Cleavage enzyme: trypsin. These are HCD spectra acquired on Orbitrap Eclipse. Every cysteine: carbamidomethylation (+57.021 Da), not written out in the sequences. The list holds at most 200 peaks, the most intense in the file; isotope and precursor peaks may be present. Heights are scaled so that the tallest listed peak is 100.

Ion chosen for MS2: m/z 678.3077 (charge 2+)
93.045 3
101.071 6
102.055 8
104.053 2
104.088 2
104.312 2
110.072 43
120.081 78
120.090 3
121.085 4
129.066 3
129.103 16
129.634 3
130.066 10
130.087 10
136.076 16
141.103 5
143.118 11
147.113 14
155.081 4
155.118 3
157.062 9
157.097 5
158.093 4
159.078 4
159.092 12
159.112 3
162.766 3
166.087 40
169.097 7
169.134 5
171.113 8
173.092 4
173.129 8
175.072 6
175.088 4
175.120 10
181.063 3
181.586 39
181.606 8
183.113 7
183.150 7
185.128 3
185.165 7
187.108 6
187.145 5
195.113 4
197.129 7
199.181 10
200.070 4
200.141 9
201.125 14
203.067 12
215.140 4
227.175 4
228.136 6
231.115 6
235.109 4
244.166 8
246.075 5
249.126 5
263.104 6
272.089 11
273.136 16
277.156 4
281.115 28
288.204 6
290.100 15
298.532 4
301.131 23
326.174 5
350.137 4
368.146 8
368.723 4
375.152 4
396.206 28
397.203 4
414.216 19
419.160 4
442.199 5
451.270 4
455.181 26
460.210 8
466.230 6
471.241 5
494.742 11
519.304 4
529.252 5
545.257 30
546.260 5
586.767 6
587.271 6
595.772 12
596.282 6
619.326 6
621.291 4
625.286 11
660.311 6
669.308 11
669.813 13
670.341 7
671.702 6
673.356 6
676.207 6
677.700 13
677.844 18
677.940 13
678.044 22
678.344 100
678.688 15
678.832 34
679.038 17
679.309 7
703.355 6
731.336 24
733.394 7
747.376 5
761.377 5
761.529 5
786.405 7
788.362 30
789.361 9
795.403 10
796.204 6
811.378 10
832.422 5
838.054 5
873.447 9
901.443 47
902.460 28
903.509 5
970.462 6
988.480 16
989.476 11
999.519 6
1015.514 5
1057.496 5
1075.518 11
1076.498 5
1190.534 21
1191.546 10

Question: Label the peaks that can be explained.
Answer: 166.087: y1, 281.115: y2, 368.146: y3, 455.181: y4, 625.286: y6, 301.131: b2, 414.216: b3, 545.257: b4, 731.336: b5, 788.362: b6, 901.443: b7, 988.480: b8, 494.742: b8 2+, 1075.518: b9, 1190.534: b10, 595.772: b10 2+, 263.104: y2-H2O, 350.137: y3-H2O, 396.206: b3-H2O, 970.462: b8-H2O, 1057.496: b9-H2O, 529.252: b9-H2O 2+, 586.767: b10-H2O 2+, 273.136: a2, 873.447: a7, 669.308: parent-H2O 2+, 143.118: internal GL-CO, 157.062: internal SS-H2O, 171.113: internal GL, 173.129: internal LS-CO, 175.072: internal SS, 183.113: internal LS-H2O, 201.125: internal LS, 203.067: internal SD, 272.089: internal SSD-H2O, 277.156: internal YL, 290.100: internal SSD, 375.152: internal MWG, 104.053: M immonium, 110.072: H immonium, 120.081: F immonium, 136.076: Y immonium, 159.092: W immonium, 121.085: F immonium isotope, 546.260: b4 isotope, 587.271: b10-H2O 2+ isotope, 669.813: parent-H2O 2+ isotope, 789.361: b6 isotope, 989.476: b8 isotope, 1191.546: b10 isotope

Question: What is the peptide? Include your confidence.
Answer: HYLMWGLSSDF
Match probability: 0.99

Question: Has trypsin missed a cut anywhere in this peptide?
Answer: No missed sites.

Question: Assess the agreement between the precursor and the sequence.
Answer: Expected m/z 678.3081; deviation -0.6 ppm.

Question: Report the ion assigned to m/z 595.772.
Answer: m/z 595.772 is b10 2+: the first 10 residues (HYLMWGLSSD), charge 2+.